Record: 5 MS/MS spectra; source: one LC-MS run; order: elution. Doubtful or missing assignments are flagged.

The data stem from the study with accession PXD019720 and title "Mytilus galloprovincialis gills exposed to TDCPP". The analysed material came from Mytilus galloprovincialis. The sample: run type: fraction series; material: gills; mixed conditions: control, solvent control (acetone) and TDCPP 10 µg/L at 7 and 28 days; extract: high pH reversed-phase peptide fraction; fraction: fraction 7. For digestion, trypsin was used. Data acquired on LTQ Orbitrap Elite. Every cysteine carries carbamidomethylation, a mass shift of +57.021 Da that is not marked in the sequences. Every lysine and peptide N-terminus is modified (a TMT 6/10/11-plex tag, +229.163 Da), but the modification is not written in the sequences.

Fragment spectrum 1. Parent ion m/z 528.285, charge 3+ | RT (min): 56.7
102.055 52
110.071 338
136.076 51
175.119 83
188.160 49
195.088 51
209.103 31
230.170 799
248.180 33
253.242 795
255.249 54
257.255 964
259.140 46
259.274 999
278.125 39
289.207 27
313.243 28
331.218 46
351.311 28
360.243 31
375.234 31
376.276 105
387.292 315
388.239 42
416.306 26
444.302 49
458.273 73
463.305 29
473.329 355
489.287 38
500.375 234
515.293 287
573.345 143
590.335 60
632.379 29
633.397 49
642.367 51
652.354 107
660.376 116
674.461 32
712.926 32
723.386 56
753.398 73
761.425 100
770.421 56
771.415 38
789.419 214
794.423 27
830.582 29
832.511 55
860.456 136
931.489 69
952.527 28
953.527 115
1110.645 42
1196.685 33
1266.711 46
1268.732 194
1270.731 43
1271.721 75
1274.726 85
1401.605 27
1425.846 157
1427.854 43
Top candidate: TIESEAAHGT(-18.01)VTR (probable)
Matched intensity: 35%
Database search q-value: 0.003
Order not shown by the fragments: V11-T12
Interpreted peaks: cleaved tag (230.170), imm(H) (110.071), y5+ (515.293), b5+ (789.419), b3+ (573.345), b6+ (860.456), b4+ (660.376), y6+ (652.354), a5+ (761.425), y1+ (175.119), y4+ (458.273), b7+ (931.489), y7+ (723.386), imm(E) (102.055), b4-H2O+ (642.367), b2+ (444.302), b1+ (331.218), y2-NH3+ (259.140), int(HGT(-18.01)) (278.125), b5-H2O+ (771.415), y3+ (375.234), a4+ (632.379), y8+ (794.423), a2+ (416.306)

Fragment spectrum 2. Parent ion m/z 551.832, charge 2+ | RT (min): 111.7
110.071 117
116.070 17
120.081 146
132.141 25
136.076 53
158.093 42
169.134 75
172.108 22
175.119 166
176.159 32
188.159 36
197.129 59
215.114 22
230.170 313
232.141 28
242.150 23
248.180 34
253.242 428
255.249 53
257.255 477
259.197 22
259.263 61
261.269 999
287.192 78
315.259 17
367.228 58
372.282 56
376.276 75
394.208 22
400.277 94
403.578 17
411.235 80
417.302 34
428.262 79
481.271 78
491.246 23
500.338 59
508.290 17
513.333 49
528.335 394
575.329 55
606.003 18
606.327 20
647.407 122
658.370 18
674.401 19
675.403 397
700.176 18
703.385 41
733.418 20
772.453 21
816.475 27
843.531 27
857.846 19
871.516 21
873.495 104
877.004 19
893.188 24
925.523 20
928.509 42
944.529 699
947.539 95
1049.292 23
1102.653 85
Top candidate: GLQFPVGR (secure)
Matched intensity: 37%
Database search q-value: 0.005
Order not shown by the fragments: none
Interpreted peaks: b4+ (675.403), b3+ (528.335), cleaved tag (230.170), y1+ (175.119), imm(F) (120.081), a4+ (647.407), b2+ (400.277), precursor+ (1102.653), y4-NH3+ (411.235), y4+ (428.262), b1+ (287.192), a3+ (500.338), a2+ (372.282), y5+ (575.329), y1-NH3+ (158.093), y6+ (703.385), y2+ (232.141), a6+ (843.531), y7+ (816.475), y2-NH3+ (215.114), a1+ (259.197), b6+ (871.516), b5+ (772.453), b4-NH3+ (658.370)

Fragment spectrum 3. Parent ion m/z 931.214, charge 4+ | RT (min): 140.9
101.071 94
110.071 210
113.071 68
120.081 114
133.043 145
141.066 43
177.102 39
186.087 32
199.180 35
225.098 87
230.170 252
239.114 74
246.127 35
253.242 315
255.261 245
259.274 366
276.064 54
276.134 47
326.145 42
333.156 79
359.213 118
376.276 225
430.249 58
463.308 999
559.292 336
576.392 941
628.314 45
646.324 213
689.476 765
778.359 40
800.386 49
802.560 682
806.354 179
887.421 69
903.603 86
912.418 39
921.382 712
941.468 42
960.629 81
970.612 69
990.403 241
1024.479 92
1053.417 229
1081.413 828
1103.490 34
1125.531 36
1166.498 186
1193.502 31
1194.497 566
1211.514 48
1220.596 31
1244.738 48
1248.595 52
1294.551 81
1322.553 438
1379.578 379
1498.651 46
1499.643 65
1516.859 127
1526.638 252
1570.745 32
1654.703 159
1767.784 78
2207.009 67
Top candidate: EAESCDCLQGFQLTHSIGGGTGS(-18.01)GMGTLIIGK (uncertain) or EAESCDCLQGFQLTHSIGGGTGSGMGT(-18.01)LIIGK (outside chance) or EAESCDCLQGFQLTHSIGGGT(-18.01)GSGMGTLIIGK (outside chance) or EAESCDCLQGFQLTHS(-18.01)IGGGTGSGMGTLIIGK (outside chance)
The doubt is over which residue is modified.
Interpreted peaks for the leading candidate: b7+ (1081.413), b6+ (921.382), b8+ (1194.497), b9+ (1322.553), b10+ (1379.578), b3+ (559.292), cleaved tag (230.170), b11+ (1526.638), a7+ (1053.417), y1+ (376.276), b4+ (646.324), imm(H) (110.071), a8+ (1166.498), b5+ (806.354), b12+ (1654.703), imm(C(cam)) (133.043), b1+ (359.213), imm(F) (120.081), imm(Q) (101.071), int(HS) (225.098), int(QGF) (333.156), b13+ (1767.784), int(TH) (239.114), a11+ iso1 (1499.643), b2+ (430.249), int(CD) (276.064), int(FQ) (276.134), a11+ (1498.651), b4-H2O+ (628.314), int(THS) (326.145), a5+ (778.359), int(QG) (186.087)

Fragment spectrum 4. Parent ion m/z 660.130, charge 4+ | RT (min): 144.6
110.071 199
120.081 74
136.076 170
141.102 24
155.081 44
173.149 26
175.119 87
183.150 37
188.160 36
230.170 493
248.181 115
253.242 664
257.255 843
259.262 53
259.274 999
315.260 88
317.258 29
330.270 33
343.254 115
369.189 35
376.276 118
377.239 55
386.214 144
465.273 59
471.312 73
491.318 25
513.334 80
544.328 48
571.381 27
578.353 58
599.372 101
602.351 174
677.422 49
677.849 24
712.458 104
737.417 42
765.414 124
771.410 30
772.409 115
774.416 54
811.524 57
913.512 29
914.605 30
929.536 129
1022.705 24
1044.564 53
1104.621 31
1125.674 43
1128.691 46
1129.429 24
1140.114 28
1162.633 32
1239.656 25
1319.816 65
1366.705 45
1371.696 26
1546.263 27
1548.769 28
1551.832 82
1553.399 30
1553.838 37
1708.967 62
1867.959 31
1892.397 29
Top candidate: IQQLVKDYFN(+0.98)GKEPNR (secure)
Matched intensity: 29%
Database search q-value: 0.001
Order not shown by the fragments: K6-D7, Y8-F9, G11-E13, P14-N15
Interpreted peaks: cleaved tag (230.170), imm(Y) (136.076), y3+ (386.214), y6+ (929.536), b1+ (343.254), b4+ (712.458), b3+ (599.372), a1+ (315.260), y1+ (175.119), imm(F) (120.081), b2+ (471.312), b10+ (1708.967), y6++ (465.273), b5+ (811.524), y7+ (1044.564), int(GKE) (544.328), y3-NH3+ (369.189), a3+ (571.381), y9++ (677.849)

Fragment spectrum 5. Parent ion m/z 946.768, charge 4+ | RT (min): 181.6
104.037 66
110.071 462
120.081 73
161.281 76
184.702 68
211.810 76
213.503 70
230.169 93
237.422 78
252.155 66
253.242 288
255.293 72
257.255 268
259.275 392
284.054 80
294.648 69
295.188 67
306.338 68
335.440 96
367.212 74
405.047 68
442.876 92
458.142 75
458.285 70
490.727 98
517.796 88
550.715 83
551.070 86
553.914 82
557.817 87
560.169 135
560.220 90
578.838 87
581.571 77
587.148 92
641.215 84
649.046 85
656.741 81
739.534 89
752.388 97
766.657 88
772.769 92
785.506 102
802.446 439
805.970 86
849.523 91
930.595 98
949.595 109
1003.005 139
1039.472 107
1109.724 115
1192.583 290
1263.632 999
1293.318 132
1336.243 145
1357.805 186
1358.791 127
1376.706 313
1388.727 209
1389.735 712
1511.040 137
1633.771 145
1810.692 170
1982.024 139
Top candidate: KITEAGGIELFVGGIGPDGHIAFNEPGSSLVSR via the M+1 peak (uncertain)
Interpreted peaks: y12+ (1263.632), imm(H) (110.071), y8+ (802.446), y13+ (1376.706), y11+ (1192.583), b9+ (1357.805), b4+ (930.595), cleaved tag (230.169), imm(F) (120.081)